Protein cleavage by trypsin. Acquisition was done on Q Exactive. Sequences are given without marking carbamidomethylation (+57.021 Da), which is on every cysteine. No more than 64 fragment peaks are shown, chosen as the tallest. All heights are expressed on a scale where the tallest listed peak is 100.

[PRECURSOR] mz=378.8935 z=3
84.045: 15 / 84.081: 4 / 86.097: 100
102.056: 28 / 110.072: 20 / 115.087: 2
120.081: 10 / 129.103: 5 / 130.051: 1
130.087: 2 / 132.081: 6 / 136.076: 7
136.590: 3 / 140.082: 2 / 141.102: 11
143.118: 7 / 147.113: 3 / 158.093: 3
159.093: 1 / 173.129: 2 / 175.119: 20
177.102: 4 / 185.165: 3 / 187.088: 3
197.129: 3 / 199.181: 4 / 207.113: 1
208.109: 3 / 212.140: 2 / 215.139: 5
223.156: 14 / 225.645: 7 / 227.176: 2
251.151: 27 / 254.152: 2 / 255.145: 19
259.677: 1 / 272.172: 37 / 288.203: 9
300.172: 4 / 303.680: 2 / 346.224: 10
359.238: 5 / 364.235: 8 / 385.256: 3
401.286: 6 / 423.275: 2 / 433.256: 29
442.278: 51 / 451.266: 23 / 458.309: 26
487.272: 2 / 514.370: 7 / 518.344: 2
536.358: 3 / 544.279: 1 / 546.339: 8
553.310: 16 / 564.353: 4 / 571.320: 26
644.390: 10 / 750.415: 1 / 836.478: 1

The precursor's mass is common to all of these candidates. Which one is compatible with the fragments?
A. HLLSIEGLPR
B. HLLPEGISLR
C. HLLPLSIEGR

HLLSIEGLPR, labeled A. For the b and y ions, the match counts are 11 for A, 4 for B and 3 for C.

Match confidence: 0.99
What each peak is: 84.045 Imm-E-H2O, 86.097 Imm-L/I, 102.056 Imm-E, 110.072 Imm-H, 136.590 y2 2+, 158.093 y1-NH3, 175.119 y1, 199.181 internal LL-CO, 223.156 a2, 227.176 internal LL, 251.151 b2, 255.145 y2-NH3, 272.172 y2, 346.224 b3-H2O, 364.235 b3, 385.256 y3, 423.275 a4, 433.256 b4-H2O, 442.278 y4, 451.266 b4, 536.358 a5, 546.339 b5-H2O, 553.310 y5-H2O, 564.353 b5, 571.320 y5, 750.415 b7